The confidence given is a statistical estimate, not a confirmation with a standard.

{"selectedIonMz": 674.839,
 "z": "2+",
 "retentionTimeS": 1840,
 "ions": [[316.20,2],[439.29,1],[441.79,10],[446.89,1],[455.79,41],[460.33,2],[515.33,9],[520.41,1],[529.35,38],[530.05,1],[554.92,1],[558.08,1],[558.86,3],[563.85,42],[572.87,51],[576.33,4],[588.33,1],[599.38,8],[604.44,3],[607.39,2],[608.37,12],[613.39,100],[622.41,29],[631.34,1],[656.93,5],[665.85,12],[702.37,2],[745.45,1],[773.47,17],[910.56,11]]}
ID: (+229.16)-TEQGGAHFSVS
Reliability: 99%
Not ruled out: none
Mods: a TMT 6/10/11-plex tag on the N-terminus
Chemical formula: C55[13C]4H90N15[15N]O20
Theoretical neutral mass: 1347.6622 Da
Share of listed intensity explained: 50%
Cleavages seen: 7 of 10
Protein match: X-ray repair cross-complementing protein 5 (XRCC5, P13010)
Protein's organism: Homo sapiens
Residues the ladder does not order: T1-E2, Q3-G5
Fragment assignments:
- 572.87: b9^2
- 455.79: b7^2
- 529.35: b8^2
- 622.41: b10^2
- 773.47: b6
- 665.85: prec-18^2
- 910.56: b7
- 576.33: y5
- 702.37: b5
- 460.33: b2
- 439.29: y4

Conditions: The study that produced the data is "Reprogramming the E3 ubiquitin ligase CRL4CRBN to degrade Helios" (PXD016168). In terms of species, the sample is from Homo sapiens. Conditions of this sample: run type: fraction series; strain: Jurkat; material: cells; health: T-cell acute lymphoblastic leukemia cell line; time: 4 hours; tmt channels: vehicle (DMSO) x3, ALV1 1 µM, ALV2 1 µM; fraction: 24. The peptides result from digestion with trypsin. Recorded with CID fragmentation (instrument: Orbitrap Fusion Lumos). Low-resolution MS/MS; allow 0.5 m/z on fragment masses.